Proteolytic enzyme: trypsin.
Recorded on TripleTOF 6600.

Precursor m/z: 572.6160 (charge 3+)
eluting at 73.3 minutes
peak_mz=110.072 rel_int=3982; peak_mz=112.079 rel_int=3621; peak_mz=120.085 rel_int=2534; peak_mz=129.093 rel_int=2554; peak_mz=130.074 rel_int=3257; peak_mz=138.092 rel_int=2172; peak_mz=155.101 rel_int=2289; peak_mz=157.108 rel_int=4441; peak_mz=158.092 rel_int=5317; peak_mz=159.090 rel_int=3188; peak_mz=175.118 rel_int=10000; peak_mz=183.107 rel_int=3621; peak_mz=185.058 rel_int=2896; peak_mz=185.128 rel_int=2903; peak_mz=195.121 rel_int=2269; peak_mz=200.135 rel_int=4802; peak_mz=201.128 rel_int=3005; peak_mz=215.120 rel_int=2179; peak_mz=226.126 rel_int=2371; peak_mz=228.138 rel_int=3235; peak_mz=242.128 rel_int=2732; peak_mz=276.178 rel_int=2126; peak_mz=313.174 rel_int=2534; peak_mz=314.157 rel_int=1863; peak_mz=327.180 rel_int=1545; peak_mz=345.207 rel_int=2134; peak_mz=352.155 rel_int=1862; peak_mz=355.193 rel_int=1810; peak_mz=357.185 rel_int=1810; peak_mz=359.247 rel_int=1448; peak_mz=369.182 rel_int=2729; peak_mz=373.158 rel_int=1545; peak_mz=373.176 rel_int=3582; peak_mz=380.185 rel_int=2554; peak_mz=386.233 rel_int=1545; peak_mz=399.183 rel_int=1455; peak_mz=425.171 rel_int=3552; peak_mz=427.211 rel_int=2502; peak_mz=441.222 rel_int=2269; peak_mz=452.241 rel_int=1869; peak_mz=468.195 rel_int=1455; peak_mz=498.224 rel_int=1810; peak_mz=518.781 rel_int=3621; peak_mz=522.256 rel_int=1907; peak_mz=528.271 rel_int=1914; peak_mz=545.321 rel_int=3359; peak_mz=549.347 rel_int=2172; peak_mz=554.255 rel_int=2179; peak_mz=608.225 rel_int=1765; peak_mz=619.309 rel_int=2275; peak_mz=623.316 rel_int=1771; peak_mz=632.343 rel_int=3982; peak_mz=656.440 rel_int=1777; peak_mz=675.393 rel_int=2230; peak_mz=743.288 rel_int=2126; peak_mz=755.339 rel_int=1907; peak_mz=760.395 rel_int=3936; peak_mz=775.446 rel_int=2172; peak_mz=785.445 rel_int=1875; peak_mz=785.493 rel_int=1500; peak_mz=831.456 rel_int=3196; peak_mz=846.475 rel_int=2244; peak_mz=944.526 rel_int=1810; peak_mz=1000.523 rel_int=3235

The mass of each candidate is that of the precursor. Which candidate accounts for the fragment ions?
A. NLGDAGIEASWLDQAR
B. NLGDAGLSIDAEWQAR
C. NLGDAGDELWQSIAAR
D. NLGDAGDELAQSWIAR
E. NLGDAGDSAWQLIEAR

Which one? D, NLGDAGDELAQSWIAR.

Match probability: 0.99
Peak labels:
ion	m/z
y1-H2O	157.108
y1-NH3	158.092
immonium W	159.090
y1	175.118
b2	228.138
y3	359.247
y4	545.321
y11++	623.316
y5	632.343
y7	831.456
y8	944.526